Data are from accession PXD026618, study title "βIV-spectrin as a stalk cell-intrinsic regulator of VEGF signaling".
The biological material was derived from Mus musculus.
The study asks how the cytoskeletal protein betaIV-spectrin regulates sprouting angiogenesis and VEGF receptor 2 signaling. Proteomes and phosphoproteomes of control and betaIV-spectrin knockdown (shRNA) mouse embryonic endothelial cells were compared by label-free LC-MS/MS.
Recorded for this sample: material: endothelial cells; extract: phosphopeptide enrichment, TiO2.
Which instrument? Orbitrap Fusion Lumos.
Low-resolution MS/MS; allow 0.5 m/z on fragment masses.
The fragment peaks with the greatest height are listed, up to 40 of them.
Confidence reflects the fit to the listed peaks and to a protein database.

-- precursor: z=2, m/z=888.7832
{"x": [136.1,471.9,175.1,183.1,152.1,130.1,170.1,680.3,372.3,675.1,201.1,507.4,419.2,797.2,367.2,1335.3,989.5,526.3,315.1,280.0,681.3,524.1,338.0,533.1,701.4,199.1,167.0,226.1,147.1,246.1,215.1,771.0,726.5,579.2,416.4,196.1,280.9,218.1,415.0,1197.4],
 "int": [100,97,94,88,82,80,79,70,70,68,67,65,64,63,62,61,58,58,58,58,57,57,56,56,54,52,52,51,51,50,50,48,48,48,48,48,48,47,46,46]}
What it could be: none found
Measured neutral mass: 1775.552 Da